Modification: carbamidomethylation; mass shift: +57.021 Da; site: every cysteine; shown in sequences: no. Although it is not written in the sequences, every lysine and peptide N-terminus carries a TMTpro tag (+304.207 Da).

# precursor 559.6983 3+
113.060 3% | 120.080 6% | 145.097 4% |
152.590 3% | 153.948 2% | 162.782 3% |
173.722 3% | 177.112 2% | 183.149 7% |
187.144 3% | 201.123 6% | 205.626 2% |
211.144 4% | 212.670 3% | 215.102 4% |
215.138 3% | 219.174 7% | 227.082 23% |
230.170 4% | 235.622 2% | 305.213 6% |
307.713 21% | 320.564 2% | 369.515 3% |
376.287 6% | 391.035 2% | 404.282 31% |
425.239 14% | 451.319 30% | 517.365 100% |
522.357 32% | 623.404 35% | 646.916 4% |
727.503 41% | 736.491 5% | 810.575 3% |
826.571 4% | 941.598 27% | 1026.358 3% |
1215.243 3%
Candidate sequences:
  VIPIVDITAK (99%)
Modified residues: only the fixed ones
Molecular formula: C66[13C]14H139N13[15N]4O20
Calculated mass: 1676.0733 Da
Precursor error: -0.2 ppm
Neutral mass: 1676.073 Da
Order not fixed by the main ion series: P3-I4
Marked peaks: 517.365 is b2; 727.503 is b4; 623.404 is y3; 522.357 is y2; 404.282 is b1; 451.319 is y1; 941.598 is b6; 425.239 is PIVD internal; 183.149 is IP-CO internal; 376.287 is a1; 305.213 is whole tag; 736.491 is y4; 211.144 is IP internal; 215.102 is VD internal; 826.571 is b5; 215.138 is IT internal; 187.144 is IT-CO internal

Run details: Cleavage enzyme: trypsin. The spectra were recorded on Orbitrap Exploris 480. These are deconvoluted peaks, so an ion of higher charge, the precursor included, can appear at its 1+ m/z.